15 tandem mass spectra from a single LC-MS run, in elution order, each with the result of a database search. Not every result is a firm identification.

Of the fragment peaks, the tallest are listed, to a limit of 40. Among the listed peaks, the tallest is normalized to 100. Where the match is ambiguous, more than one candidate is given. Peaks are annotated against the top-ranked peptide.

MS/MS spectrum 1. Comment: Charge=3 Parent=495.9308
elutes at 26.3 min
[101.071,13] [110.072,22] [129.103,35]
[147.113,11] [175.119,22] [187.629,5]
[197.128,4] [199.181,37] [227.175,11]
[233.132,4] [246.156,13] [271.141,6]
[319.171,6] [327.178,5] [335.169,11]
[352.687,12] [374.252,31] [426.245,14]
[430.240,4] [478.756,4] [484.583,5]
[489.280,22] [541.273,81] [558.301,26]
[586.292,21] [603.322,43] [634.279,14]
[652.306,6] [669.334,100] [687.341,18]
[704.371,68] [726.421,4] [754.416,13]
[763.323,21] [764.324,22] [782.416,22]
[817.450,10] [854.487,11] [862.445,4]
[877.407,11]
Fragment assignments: 175.119 y1, 246.156 y2, 374.252 y3, 187.629 y3++, 489.280 y4, 603.322 y5, 704.371 y6, 352.687 y6++, 817.450 y7, 327.178 b2, 426.245 b3, 541.273 b4, 271.141 b4++, 669.334 b5, 335.169 b5++, 782.416 b6, 586.292 y5-NH3, 687.341 y6-NH3, 652.306 b5-NH3, 101.071 Q immonium
Proposed sequence: [Acetyl]-RQVDQLTNDKAR, 0.85
Elemental formula: C60H104N22O22
Bonds covered: 10 of 11

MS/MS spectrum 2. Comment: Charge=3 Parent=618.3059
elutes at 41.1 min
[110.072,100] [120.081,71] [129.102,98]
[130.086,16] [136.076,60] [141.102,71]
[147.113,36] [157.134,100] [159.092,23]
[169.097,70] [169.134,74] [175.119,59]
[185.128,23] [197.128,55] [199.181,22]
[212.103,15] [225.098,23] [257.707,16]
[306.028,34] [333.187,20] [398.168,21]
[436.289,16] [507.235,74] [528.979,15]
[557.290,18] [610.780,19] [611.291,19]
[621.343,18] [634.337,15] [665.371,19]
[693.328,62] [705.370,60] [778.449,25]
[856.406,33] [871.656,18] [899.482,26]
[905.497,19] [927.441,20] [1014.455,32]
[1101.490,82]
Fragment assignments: 175.119 y1, 333.187 y3, 507.235 y4, 693.328 y6, 856.406 y7, 927.441 y8, 1014.455 y9, 1101.490 y10, 169.097 b2, 610.780 y11-H2O++, 141.102 a2, 169.134 int(PV-CO), 197.128 int(PV), 225.098 int(SH), 110.072 H immonium, 120.081 F immonium, 136.076 Y immonium
Proposed sequence: APVIFSHSSAYSVC[Propionamide]ASR, 0.75

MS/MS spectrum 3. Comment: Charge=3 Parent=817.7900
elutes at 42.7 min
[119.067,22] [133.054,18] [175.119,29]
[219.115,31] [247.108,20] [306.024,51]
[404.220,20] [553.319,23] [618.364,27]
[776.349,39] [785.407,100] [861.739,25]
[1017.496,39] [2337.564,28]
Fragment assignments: 175.119 y1, 404.220 y3, 776.349 y7, 1017.496 y9, 618.364 b12++
Proposed sequence: LRKNPAVQAGSIVVLQGGEETQR at M+1, 0.60

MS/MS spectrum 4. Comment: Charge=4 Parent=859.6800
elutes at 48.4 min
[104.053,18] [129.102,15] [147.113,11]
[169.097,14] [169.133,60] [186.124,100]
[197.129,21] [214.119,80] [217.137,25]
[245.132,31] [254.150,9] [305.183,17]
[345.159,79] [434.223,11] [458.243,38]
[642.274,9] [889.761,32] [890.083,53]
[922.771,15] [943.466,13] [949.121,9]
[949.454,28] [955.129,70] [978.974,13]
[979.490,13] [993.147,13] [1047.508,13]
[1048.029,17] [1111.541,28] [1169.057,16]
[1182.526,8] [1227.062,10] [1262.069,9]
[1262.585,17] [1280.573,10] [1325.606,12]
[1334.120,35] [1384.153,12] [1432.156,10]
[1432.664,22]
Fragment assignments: 147.113 y1, 305.183 y3, 434.223 y4, 978.974 y16++, 1047.508 y17++, 1111.541 y19++, 1169.057 y20++, 1334.120 y24++, 889.761 y24+++, 922.771 y25+++, 1432.156 y26++, 955.129 y26+++, 214.119 b2, 345.159 b3, 458.243 b4, 129.102 y1-H2O, 1325.606 y24-NH3++, 186.124 a2, 169.133 int(PV-CO), 197.129 int(PV), 217.137 int(ML-CO), 245.132 int(ML), 254.150 int(PVG), 104.053 M immonium, 1432.664 y26++ M+1
Proposed sequence: NVMLLPVGSADDGAHSQNEKLNRYNYIEGTK at M+2, 0.85
Elemental formula: C147H233N43O50S
Bonds covered: 13 of 30

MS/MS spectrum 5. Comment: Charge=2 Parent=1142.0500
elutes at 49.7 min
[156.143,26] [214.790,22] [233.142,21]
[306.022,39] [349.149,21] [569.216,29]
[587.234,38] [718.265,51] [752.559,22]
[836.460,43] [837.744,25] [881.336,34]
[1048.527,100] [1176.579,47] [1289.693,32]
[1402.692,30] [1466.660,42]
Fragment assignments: 836.460 y7, 1048.527 y9, 1176.579 y10, 1289.693 y11, 587.234 b6, 718.265 b7, 881.336 b8, 569.216 b6-H2O
Proposed sequence: [Delta:H(2)C(2)]-GGETSEMYLIQPDSSVKPYR, 0.40

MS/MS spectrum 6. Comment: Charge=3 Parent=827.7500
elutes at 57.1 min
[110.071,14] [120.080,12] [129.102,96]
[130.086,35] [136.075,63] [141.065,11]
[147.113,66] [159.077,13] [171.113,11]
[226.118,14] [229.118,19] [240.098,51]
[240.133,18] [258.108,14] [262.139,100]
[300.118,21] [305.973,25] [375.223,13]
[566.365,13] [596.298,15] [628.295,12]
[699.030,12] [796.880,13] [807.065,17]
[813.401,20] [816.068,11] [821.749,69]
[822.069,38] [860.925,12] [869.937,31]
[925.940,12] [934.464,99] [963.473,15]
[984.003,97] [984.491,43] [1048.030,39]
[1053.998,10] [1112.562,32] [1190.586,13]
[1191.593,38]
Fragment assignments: 147.113 y1, 262.139 y2, 375.223 y3, 628.295 y10++, 813.401 y13++, 869.937 y14++, 934.464 y15++, 984.003 y16++, 1048.030 y17++, 699.030 y17+++, 1112.562 y18++, 258.108 b2, 984.491 b8, 1053.998 b17++, 129.102 y1-H2O, 130.086 y1-NH3, 860.925 y14-H2O++, 925.940 y15-NH3++, 240.098 b2-H2O, 596.298 b5-H2O, 963.473 b16-H2O++, 821.749 p-H2O+++, 822.069 p-NH3+++, 229.118 int(VE), 120.080 F immonium, 136.075 Y immonium
Proposed sequence: [Acetyl]-TNEKVELQELNDRFANYIDK, 0.85
Elemental formula: C108H169N29O38
Bonds covered: 11 of 19

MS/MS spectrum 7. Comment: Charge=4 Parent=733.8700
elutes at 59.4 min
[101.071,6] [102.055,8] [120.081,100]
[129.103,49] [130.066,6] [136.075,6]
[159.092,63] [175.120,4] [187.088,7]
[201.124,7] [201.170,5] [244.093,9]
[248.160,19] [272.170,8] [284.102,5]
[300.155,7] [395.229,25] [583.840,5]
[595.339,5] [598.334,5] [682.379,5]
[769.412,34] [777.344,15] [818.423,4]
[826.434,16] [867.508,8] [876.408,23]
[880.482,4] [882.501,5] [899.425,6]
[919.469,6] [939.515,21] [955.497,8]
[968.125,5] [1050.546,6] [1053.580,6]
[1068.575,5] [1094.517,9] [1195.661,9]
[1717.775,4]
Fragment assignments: 248.160 y2, 395.229 y3, 595.339 y5, 682.379 y6, 769.412 y7, 882.501 y8, 939.515 y9, 1195.661 y11, 598.334 y11++, 826.434 y15++, 919.469 y16++, 777.344 b6, 876.408 b7, 1094.517 b9, 129.103 y1-H2O, 1050.546 y10-NH3, 201.124 int(LS), 244.093 int(NE), 101.071 Q immonium, 102.055 E immonium, 120.081 F immonium, 159.092 W immonium
Proposed sequence: FKNEEEVFAWNNEVKQGLSSSIFTK at M+1, 0.98
Elemental formula: C133H199N33O42
Bonds covered: 12 of 24

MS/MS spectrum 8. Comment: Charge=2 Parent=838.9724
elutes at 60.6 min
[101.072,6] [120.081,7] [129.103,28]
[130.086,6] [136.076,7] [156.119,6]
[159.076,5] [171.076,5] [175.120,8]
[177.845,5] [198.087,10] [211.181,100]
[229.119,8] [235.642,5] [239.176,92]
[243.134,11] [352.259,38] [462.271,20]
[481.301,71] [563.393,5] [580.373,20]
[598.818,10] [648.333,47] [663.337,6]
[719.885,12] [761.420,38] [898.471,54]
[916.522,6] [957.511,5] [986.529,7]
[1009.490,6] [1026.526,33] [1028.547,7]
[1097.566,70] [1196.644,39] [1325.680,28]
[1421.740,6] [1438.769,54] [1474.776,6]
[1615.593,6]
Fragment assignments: 175.120 y1, 462.271 y4, 648.333 y6, 761.420 y7, 898.471 y8, 1026.526 y9, 1097.566 y10, 1196.644 y11, 598.818 y11++, 1325.680 y12, 663.337 y12++, 1438.769 y13, 719.885 y13++, 239.176 b2, 352.259 b3, 481.301 b4, 580.373 b5, 916.522 b8, 1009.490 y9-NH3, 1421.740 y13-NH3, 211.181 a2, 229.119 int(EV), 243.134 int(LE), 101.072 Q immonium
Proposed sequence: [Delta:H(2)C(2)]-LVLEVAQHLGESTVR, 0.85
Bonds covered: 10 of 14

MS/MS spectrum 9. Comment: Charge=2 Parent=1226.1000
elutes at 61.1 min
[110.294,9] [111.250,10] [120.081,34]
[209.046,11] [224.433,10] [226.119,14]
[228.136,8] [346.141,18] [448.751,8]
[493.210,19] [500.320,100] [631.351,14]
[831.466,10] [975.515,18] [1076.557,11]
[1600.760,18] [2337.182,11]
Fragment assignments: 500.320 y4, 631.351 y5, 831.466 y7, 975.515 y9, 1076.557 y10, 346.141 b3-H2O, 493.210 b4-H2O, 120.081 F immonium
Proposed sequence: EFSFVQLSDAYSTGSSLMPQKK at M+1, 0.60

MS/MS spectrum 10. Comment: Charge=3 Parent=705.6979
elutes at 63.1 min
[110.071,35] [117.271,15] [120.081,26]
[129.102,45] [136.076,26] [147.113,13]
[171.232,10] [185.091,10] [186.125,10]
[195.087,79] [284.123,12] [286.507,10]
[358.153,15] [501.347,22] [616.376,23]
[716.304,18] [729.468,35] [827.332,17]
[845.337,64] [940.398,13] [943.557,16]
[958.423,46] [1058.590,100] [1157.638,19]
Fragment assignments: 147.113 y1, 501.347 y4, 616.376 y5, 729.468 y6, 943.557 y8, 1058.590 y9, 1157.638 y10, 195.087 b2, 358.153 b3, 716.304 b7, 845.337 b8, 958.423 b9, 129.102 y1-H2O, 827.332 b8-H2O, 940.398 b9-H2O, 110.071 H immonium, 136.076 Y immonium
Proposed sequence: GHYTEGAELVDS[Formyl]VLDVVRK, 0.85
Elemental formula: C92H147N25O32
Bonds covered: 11 of 18

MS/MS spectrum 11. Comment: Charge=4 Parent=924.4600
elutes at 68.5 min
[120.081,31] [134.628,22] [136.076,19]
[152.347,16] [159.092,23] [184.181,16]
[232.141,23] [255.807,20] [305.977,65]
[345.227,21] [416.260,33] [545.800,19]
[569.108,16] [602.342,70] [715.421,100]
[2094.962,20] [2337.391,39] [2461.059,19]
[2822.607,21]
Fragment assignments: 232.141 y2, 345.227 y3, 416.260 y4, 602.342 y5, 715.421 y6, 545.800 b10-H2O++, 120.081 F immonium, 159.092 W immonium
Proposed sequence: RLPDGQLQVTWEDSTTGKEDTGTFDTVLWAIGR at M+2, 0.50; alternatively RLPDGQLQ[Deamidated]VTWEDSTTGKEDTGTFDTVLWAIGR at M+1, 0.05; alternatively RLPDGQ[Deamidated]LQVTWEDSTTGKEDTGTFDTVLWAIGR at M+1, 0.05
The extra dalton could be deamidation or an isotope peak.

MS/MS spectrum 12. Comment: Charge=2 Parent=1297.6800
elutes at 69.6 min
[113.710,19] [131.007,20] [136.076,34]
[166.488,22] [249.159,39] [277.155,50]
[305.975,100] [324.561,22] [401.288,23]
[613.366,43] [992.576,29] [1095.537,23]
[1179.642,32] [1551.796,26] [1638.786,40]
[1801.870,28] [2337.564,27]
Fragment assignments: 401.288 y3, 613.366 y5, 1179.642 y9, 1551.796 y12, 1801.870 y14, 277.155 b2, 249.159 a2, 136.076 Y immonium
Proposed sequence: LYITTSLYSAWDKQFYPDLIR at M+1, 0.90
Elemental formula: C124H181N27O34
Bonds covered: 6 of 20

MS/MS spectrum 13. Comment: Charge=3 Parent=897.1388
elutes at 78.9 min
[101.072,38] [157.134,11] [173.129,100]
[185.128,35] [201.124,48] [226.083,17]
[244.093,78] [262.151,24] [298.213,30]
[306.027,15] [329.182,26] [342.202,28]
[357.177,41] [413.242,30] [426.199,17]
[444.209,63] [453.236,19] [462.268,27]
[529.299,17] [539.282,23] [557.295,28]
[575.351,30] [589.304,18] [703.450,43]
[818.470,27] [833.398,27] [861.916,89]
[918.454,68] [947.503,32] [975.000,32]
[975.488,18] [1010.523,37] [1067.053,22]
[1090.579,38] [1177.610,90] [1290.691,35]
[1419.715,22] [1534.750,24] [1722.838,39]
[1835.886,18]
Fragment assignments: 262.151 y2, 462.268 y4, 575.351 y5, 703.450 y6, 818.470 y7, 947.503 y8, 1090.579 y9, 1177.610 y10, 589.304 y10++, 1290.691 y11, 1419.715 y12, 1534.750 y13, 833.398 y14++, 1722.838 y15, 861.916 y15++, 1835.886 y16, 918.454 y16++, 975.000 y17++, 1010.523 y18++, 1067.053 y19++, 201.124 b2, 329.182 b3, 444.209 b4, 557.295 b5, 426.199 b4-H2O, 539.282 b5-H2O, 173.129 a2, 529.299 a5, 157.134 int(IA-CO), 185.128 int(IA), 244.093 int(QD), 298.213 int(IIA), 342.202 int(DII), 357.177 int(LQD), 413.242 int(DIIA), 101.072 Q immonium
Proposed sequence: SLQDIIAILGMDELSE[Methyl]EDKLTVSR, 0.80; alternatively SLQDIIAILGMDELSEE[Methyl]DKLTVSR, 0.10
The site of the modification is ambiguous.

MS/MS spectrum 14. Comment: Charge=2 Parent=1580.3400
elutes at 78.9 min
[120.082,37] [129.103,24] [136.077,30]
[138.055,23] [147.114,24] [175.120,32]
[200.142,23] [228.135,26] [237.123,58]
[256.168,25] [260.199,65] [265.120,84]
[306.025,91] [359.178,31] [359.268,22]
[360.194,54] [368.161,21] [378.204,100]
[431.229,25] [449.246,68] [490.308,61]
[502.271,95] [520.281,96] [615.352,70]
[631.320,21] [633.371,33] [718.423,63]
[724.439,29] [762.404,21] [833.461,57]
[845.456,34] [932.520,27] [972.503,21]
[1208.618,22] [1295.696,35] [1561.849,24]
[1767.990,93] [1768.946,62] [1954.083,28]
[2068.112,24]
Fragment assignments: 147.114 y1, 260.199 y2, 359.268 y3, 490.308 y4, 718.423 y6, 833.461 y7, 932.520 y8, 1295.696 y11, 1767.990 y15, 2068.112 y18, 265.120 b2, 378.204 b3, 449.246 b4, 520.281 b5, 633.371 b6, 762.404 b7, 129.103 y1-H2O, 360.194 b3-H2O, 431.229 b4-H2O, 502.271 b5-H2O, 615.352 b6-H2O, 845.456 b8-H2O, 237.123 a2, 256.168 int(LAA), 136.077 Y immonium
Proposed sequence: TYLAALETLDN[Deamidated]GKPYVISYLVDLDMVLK at M+1, 0.85; alternatively TYLAALETLDNGKPYVISYLVDLDMVLK at M+2, 0.05
The extra dalton could be deamidation or an isotope peak.
Elemental formula: C146H232N30O45S
Bonds covered: 16 of 27

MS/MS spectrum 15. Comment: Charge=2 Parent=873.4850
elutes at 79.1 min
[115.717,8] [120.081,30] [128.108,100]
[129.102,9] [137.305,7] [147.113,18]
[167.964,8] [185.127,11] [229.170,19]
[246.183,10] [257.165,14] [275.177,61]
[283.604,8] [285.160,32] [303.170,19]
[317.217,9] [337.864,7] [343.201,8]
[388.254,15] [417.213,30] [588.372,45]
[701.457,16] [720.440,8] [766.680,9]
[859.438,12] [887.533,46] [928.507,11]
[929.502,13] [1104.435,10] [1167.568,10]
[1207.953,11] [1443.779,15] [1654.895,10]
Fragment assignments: 147.113 y1, 246.183 y2, 317.217 y3, 388.254 y4, 588.372 y6, 701.457 y7, 887.533 y8, 1443.779 y13, 303.170 b2, 417.213 b3, 859.438 b7, 129.102 y1-H2O, 285.160 b2-H2O, 128.108 a1, 275.177 a2, 185.127 int(LA), 120.081 F immonium
Proposed sequence: [Acetyl]-IFNTNNLWISLAAVK, 0.85
Elemental formula: C82H128N20O22
Bonds covered: 9 of 14

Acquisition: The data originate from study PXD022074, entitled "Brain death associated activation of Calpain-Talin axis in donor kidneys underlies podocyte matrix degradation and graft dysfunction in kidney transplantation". The material is from Homo sapiens. Experimental condition: run type: fraction series; material: kidney cortex biopsy, pooled; fraction: gel slice 13. The protein sample was treated with trypsin for digestion. Instrument of acquisition: Q Exactive HF.